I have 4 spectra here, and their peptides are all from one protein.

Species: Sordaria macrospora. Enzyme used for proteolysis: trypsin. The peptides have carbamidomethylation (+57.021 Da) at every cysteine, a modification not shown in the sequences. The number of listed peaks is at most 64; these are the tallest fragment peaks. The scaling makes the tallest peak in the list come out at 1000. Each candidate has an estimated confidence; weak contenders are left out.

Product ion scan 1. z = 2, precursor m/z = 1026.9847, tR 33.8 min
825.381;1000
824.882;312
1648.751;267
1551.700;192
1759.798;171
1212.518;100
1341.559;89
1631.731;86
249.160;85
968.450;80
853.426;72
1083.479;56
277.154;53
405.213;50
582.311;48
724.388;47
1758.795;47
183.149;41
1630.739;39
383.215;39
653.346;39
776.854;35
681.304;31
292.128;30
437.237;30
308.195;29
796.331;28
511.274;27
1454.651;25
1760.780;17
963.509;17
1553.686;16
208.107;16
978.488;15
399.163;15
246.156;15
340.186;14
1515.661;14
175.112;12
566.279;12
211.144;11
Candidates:
- IYQPPIEEDDEAAAQHAR, secure, 99%
Fragment ions:
825.381;1000 [unknown]
824.882;312 [y15 2+]
1648.751;267 [y15]
1551.700;192 [y14]
1759.798;171 [y16-NH3]
1212.518;100 [y11]
1341.559;89 [y12]
1631.731;86 [y15-NH3]
249.160;85 [a2]
968.450;80 [y9]
853.426;72 [y8]
1083.479;56 [y10]
277.154;53 [b2]
405.213;50 [b3]
582.311;48 [y5]
724.388;47 [y7]
1758.795;47 [y16-H2O]
183.149;41 [int PI-CO]
1630.739;39 [y15-H2O]
383.215;39 [y3]
653.346;39 [y6]
776.854;35 [unknown]
681.304;31 [int PPIEED]
292.128;30 [int YQ]
437.237;30 [int PPIE]
308.195;29 [int PPI]
796.331;28 [unknown]
511.274;27 [y4]
1454.651;25 [y13]
1760.780;17 [unknown]
963.509;17 [unknown]
1553.686;16 [unknown]
208.107;16 [unknown]
978.488;15 [unknown]
399.163;15 [unknown]
246.156;15 [y2]
340.186;14 [int PIE]
1515.661;14 [unknown]
175.112;12 [unknown]
566.279;12 [int PPIEE]
211.144;11 [int PI]

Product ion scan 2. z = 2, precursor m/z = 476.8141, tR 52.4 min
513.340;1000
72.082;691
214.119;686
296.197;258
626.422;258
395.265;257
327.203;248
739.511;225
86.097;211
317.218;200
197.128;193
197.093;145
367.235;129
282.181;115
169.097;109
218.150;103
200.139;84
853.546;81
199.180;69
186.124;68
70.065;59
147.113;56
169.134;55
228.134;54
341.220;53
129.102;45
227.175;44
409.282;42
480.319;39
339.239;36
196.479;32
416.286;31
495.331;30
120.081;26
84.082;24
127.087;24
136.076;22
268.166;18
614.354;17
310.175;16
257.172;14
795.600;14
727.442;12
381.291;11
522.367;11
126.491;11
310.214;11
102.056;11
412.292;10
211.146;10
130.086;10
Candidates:
- VNLIPVVAK, secure, 99%
Fragment ions:
513.340;1000 [y5]
72.082;691 [imm(V)]
214.119;686 [b2]
296.197;258 [int PVV]
626.422;258 [y6]
395.265;257 [unknown]
327.203;248 [b3]
739.511;225 [y7]
86.097;211 [imm(L/I)]
317.218;200 [y3]
197.128;193 [int PV]
197.093;145 [b2-NH3]
367.235;129 [int PVVA]
282.181;115 [unknown]
169.097;109 [unknown]
218.150;103 [y2]
200.139;84 [y2-H2O]
853.546;81 [y8]
199.180;69 [int LI-CO]
186.124;68 [a2]
70.065;59 [imm(P)]
147.113;56 [y1]
169.134;55 [int PV-CO]
228.134;54 [int NL]
341.220;53 [int NLI]
129.102;45 [y1-H2O]
227.175;44 [int LI]
409.282;42 [int IPVV]
480.319;39 [unknown]
339.239;36 [unknown]
196.479;32 [unknown]
416.286;31 [y4]
495.331;30 [unknown]
120.081;26 [unknown]
84.082;24 [imm(K-NH3)]
127.087;24 [unknown]
136.076;22 [unknown]
268.166;18 [unknown]
614.354;17 [unknown]
310.175;16 [b3-NH3]
257.172;14 [y5 2+]
795.600;14 [unknown]
727.442;12 [unknown]
381.291;11 [unknown]
522.367;11 [unknown]
126.491;11 [unknown]
310.214;11 [int IPV]
102.056;11 [unknown]
412.292;10 [unknown]
211.146;10 [int IP]
130.086;10 [y1-NH3]

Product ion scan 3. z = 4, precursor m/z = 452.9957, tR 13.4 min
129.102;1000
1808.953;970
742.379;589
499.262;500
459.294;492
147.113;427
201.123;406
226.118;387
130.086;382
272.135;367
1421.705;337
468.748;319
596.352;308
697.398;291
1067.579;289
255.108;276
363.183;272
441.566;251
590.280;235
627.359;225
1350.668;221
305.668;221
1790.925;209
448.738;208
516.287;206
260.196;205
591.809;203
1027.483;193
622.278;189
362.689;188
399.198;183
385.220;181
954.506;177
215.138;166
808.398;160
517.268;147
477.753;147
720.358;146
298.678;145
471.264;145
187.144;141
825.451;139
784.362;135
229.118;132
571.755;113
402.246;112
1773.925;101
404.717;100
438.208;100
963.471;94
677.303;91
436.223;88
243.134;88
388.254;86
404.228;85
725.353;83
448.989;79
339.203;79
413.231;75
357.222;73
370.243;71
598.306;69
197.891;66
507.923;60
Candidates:
- DRLNKDLEQTHAQIK, secure, 99%
Fragment ions:
129.102;1000 [y1-H2O]
1808.953;970 [precursor]
742.379;589 [b6]
499.262;500 [b4]
459.294;492 [y4]
147.113;427 [y1]
201.123;406 [int DL-CO]
226.118;387 [unknown]
130.086;382 [y1-NH3]
272.135;367 [b2]
1421.705;337 [b12]
468.748;319 [y8-H2O 2+]
596.352;308 [y5]
697.398;291 [y6]
1067.579;289 [y9]
255.108;276 [b2-NH3]
363.183;272 [b6-NH3 2+]
441.566;251 [unknown]
590.280;235 [unknown]
627.359;225 [b5]
1350.668;221 [b11]
305.668;221 [b5-NH3 2+]
1790.925;209 [unknown]
448.738;208 [precursor-NH3 4+]
516.287;206 [unknown]
260.196;205 [y2]
591.809;203 [y10 2+]
1027.483;193 [unknown]
622.278;189 [unknown]
362.689;188 [b6-H2O 2+]
399.198;183 [unknown]
385.220;181 [b3]
954.506;177 [y8]
215.138;166 [int LE-CO]
808.398;160 [unknown]
517.268;147 [b13 3+]
477.753;147 [y8 2+]
720.358;146 [unknown]
298.678;145 [y5 2+]
471.264;145 [a4]
187.144;141 [unknown]
825.451;139 [y7]
784.362;135 [unknown]
229.118;132 [int DL]
571.755;113 [unknown]
402.246;112 [unknown]
1773.925;101 [unknown]
404.717;100 [y7-NH3 2+]
438.208;100 [int QTHA]
963.471;94 [unknown]
677.303;91 [unknown]
436.223;88 [unknown]
243.134;88 [int LE]
388.254;86 [y3]
404.228;85 [y7-H2O 2+]
725.353;83 [b6-NH3]
448.989;79 [precursor-NH3 4+ isotope]
339.203;79 [unknown]
413.231;75 [y7 2+]
357.222;73 [a3]
370.243;71 [y3-H2O]
598.306;69 [b10-H2O 2+]
197.891;66 [unknown]
507.923;60 [unknown]

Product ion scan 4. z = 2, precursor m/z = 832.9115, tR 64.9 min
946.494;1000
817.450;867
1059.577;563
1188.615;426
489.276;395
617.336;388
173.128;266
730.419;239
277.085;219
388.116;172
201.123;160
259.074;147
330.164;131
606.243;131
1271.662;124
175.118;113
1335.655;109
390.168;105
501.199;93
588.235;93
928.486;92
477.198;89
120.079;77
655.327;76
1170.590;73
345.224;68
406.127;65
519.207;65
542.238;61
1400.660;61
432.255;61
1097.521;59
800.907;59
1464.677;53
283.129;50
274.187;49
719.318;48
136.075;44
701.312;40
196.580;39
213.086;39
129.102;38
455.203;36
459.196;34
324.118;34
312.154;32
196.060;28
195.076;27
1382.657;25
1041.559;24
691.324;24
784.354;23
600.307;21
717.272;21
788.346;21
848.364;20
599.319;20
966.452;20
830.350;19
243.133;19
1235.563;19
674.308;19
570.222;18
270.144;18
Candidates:
- SLEM(ox)ELESLQGSAVR, secure, 99%
Fragment ions:
946.494;1000 [y9]
817.450;867 [y8]
1059.577;563 [y10]
1188.615;426 [y11]
489.276;395 [y5]
617.336;388 [y6]
173.128;266 [a2]
730.419;239 [y7]
277.085;219 [int EM(ox)]
388.116;172 [int EM(ox)E-H2O]
201.123;160 [b2]
259.074;147 [int EM(ox)-H2O]
330.164;131 [b3]
606.243;131 [b5]
1271.662;124 [y12-CH4SO]
175.118;113 [y1]
1335.655;109 [y12]
390.168;105 [int LEM(ox)]
501.199;93 [unknown]
588.235;93 [b5-H2O]
928.486;92 [y9-H2O]
477.198;89 [b4]
120.079;77 [unknown]
655.327;76 [b6-CH4SO]
1170.590;73 [unknown]
345.224;68 [y3]
406.127;65 [int EM(ox)E]
519.207;65 [int LEM(ox)E]
542.238;61 [unknown]
1400.660;61 [unknown]
432.255;61 [y4]
1097.521;59 [unknown]
800.907;59 [precursor-CH4SO 2+]
1464.677;53 [unknown]
283.129;50 [unknown]
274.187;49 [y2]
719.318;48 [unknown]
136.075;44 [unknown]
701.312;40 [b6-H2O]
196.580;39 [unknown]
213.086;39 [unknown]
129.102;38 [unknown]
455.203;36 [unknown]
459.196;34 [unknown]
324.118;34 [unknown]
312.154;32 [b3-H2O]
196.060;28 [unknown]
195.076;27 [unknown]
1382.657;25 [unknown]
1041.559;24 [y10-H2O]
691.324;24 [unknown]
784.354;23 [unknown]
600.307;21 [y6-NH3]
717.272;21 [unknown]
788.346;21 [unknown]
848.364;20 [b7]
599.319;20 [y6-H2O]
966.452;20 [unknown]
830.350;19 [b7-H2O]
243.133;19 [int LE]
1235.563;19 [unknown]
674.308;19 [unknown]
570.222;18 [unknown]
270.144;18 [unknown]

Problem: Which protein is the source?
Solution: Septin-type G domain-containing protein (SMACR_02641, A0A8S9A615).

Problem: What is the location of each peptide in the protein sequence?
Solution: VNLIPVVAK (170-178), IYQPPIEEDDEAAAQHAR (205-222), DRLNKDLEQTHAQIK (351-365), SLEMELESLQGSAVR (366-380).

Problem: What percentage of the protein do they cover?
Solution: 57 of the 385 residues, or 15%.